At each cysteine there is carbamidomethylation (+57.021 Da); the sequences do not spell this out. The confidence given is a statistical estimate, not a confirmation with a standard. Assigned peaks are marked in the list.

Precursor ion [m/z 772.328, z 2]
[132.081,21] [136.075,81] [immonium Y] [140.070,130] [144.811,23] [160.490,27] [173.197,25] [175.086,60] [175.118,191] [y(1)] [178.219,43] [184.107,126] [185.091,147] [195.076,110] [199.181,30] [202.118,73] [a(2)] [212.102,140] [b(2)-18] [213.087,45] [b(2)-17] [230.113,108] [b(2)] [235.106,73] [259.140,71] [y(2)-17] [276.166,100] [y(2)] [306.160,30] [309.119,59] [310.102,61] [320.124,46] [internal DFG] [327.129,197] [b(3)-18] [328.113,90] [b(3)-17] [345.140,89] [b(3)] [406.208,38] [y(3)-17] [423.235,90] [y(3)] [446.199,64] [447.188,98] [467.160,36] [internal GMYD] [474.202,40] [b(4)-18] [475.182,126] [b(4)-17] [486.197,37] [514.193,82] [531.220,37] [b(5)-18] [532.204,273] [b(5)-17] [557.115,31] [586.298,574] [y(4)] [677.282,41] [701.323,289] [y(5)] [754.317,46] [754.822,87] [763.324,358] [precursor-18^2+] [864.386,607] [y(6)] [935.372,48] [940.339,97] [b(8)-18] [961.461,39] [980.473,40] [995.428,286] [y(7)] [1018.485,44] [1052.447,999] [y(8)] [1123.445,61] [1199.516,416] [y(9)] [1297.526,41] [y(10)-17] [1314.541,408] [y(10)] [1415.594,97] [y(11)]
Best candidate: QTDFGMYDYFTR
How sure: confident
Modifications: none
Chemical formula: C70H94N16O22S
Theoretical neutral mass: 1542.6449 Da
Share of listed intensity explained: 78%
Bond coverage: 11 of 11
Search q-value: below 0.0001
Neutral mass: 1542.641 Da

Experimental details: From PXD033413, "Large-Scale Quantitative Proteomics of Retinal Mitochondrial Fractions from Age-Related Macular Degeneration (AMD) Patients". In terms of species, the sample is from Homo sapiens. Sample conditions: material: retinal pigment epithelium, organelle-enriched fraction; clinical group: early AMD (Minnesota Grading System stage 2). Cleavage enzyme: trypsin. Spectra were acquired on Orbitrap Fusion Lumos.